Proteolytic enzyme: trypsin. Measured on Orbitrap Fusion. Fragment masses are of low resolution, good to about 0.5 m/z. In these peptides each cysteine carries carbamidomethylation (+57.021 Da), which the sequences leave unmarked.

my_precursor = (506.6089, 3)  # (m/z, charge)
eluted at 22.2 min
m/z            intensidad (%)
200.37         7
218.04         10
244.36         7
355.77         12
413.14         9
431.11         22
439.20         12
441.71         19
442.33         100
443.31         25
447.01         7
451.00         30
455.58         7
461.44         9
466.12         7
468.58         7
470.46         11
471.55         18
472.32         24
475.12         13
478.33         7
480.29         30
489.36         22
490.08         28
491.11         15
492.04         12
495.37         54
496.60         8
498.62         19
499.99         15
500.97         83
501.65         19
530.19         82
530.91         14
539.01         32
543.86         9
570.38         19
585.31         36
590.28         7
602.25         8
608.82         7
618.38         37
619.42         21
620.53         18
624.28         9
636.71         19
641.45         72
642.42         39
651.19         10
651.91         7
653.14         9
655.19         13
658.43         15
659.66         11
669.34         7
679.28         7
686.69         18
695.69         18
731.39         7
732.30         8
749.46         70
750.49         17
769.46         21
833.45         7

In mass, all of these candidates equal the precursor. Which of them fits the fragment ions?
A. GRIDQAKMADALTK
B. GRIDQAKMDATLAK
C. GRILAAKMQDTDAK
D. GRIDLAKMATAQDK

B, that is, GRIDQAKMDATLAK. Matched fragment ions of the b and y series: 14 for A, 16 for B, 7 for C and 9 for D.

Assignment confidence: 99%
Peak assignments: b4 at 442.33 | parent-H2O+++ at 500.97 | b6 at 641.45 | y7 at 749.46 | b6 isotope at 642.42 | y6 at 618.38 | b11-H2O++ at 585.31 | y10++ at 539.01 | b8++ at 451.00 | b4 isotope at 443.31 | b7 at 769.46 | b5 at 570.38 | b13++ at 686.69 | y7 isotope at 750.49 | y9++ at 475.12 | b12++ at 651.19 | y12++ at 653.14 | b10++ at 543.86